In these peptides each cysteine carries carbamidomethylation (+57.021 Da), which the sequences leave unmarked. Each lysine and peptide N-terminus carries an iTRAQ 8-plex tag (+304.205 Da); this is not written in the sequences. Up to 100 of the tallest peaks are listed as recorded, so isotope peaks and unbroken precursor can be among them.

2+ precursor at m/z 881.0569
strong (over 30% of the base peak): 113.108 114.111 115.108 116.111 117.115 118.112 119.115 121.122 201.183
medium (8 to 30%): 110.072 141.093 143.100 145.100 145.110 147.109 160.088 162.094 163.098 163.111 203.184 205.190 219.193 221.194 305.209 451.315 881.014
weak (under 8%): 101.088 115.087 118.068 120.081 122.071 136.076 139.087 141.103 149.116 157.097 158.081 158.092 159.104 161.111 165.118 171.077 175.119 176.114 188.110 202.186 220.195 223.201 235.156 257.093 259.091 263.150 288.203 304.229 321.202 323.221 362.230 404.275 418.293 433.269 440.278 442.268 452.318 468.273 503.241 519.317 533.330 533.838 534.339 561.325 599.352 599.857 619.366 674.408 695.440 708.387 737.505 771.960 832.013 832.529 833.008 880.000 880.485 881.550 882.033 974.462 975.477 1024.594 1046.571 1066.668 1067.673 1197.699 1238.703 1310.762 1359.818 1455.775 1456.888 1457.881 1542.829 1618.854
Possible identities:
- KTLDMIK - 70%
Measured neutral mass: 1760.099 Da
Identified fragments: 113.108 [reporter], 114.111 [reporter], 115.108 [reporter], 116.111 [reporter], 117.115 [reporter], 118.112 [reporter], 119.115 [reporter], 121.122 [reporter], 305.209 [tag ion], 451.315 [y1], 452.318 [y1 M+1], 533.838 [b4++], 534.339 [b4++ M+1], 599.352 [b5++], 599.857 [b5++ M+1], 695.440 [y3], 737.505 [b1], 1024.594 [y6], 1066.668 [b4], 1067.673 [b4 M+1], 1197.699 [b5], 1310.762 [b6]

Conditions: The sample analysed here came from Homo sapiens. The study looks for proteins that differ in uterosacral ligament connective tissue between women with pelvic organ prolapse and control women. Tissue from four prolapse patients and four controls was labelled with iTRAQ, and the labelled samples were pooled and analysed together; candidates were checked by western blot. Conditions of this sample: material: uterosacral ligament connective tissue. Proteins were digested with trypsin. The instrument used was Q Exactive.